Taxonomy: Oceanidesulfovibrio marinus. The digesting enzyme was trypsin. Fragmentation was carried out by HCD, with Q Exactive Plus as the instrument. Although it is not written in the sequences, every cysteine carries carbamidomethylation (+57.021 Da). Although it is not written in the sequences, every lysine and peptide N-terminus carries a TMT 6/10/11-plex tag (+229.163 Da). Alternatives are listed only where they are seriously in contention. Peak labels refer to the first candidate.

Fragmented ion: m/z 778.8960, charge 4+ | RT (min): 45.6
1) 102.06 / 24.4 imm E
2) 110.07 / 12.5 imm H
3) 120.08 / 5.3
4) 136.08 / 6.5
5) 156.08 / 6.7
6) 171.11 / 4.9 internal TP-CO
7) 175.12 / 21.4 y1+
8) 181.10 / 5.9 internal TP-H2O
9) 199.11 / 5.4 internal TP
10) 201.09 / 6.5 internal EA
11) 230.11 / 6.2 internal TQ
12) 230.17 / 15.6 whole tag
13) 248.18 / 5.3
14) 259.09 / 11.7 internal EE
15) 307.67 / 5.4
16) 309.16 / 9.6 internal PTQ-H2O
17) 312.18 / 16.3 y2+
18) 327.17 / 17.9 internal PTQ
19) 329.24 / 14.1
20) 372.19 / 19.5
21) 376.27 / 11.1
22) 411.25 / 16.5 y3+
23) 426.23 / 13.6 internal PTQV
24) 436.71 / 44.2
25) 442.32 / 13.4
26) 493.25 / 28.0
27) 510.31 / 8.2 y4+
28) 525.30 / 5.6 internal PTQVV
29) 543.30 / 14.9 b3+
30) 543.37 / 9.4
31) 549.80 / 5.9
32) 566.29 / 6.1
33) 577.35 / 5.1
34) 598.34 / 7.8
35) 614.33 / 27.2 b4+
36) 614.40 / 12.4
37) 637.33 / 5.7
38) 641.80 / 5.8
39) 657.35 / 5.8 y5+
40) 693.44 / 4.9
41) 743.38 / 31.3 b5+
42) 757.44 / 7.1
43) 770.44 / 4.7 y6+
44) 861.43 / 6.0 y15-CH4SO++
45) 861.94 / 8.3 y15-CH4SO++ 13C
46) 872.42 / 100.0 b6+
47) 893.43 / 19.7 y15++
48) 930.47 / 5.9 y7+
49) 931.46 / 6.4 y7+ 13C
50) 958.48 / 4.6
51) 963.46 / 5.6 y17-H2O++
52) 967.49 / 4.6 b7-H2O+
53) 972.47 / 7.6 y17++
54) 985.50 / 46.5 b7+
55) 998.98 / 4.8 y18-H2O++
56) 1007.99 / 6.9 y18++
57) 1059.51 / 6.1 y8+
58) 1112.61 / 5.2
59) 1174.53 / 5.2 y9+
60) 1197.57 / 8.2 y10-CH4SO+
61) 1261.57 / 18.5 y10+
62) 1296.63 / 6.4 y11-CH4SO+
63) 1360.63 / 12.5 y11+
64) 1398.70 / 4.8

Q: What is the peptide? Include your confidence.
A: {"SPEAEELLAGTPTQVVSDECLM[Oxidation]VVHR": "very high"}

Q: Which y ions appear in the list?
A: y1, y2, y3, y4, y5, y6, y7, y8, y9, y10, y11, y15, y17 and y18.